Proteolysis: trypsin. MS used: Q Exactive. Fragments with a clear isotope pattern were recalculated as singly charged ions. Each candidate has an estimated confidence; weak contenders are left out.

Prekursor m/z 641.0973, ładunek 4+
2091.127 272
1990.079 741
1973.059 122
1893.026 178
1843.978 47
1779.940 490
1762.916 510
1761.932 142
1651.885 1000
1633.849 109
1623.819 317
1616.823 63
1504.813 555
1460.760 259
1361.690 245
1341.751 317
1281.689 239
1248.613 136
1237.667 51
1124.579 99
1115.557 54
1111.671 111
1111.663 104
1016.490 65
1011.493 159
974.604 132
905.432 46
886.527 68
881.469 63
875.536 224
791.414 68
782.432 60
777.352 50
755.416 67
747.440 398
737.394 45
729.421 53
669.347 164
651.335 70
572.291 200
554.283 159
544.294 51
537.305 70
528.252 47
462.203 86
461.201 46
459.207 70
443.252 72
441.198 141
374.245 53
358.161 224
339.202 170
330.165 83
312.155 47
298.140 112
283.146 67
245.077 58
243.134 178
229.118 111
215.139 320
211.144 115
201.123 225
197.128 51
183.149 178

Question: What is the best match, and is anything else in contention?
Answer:
- LEDITPLQFYTEHVKPLYNIK - very high, 99%

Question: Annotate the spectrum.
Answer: 537.305 is y4 | 747.440 is y6 | 875.536 is y7 | 974.604 is y8 | 1111.663 is y9 | 1341.751 is y11 | 1504.813 is y12 | 1651.885 is y13 | 1779.940 is y14 | 1893.026 is y15 | 1990.079 is y16 | 2091.127 is y17 | 243.134 is b2 | 358.161 is b3 | 572.291 is b5 | 669.347 is b6 | 782.432 is b7 | 1761.932 is y14-H2O | 1762.916 is y14-NH3 | 881.469 is y14-H2O++ | 1973.059 is y16-NH3 | 554.283 is b5-H2O | 651.335 is b6-H2O | 215.139 is a2 | 330.165 is a3 | 544.294 is a5 | 183.149 is internal-PL-CO | 201.123 is internal-DI-CO | 211.144 is internal-PL | 229.118 is internal-DI | 245.077 is internal-ED | 339.202 is internal-PLQ | 459.207 is internal-EDIT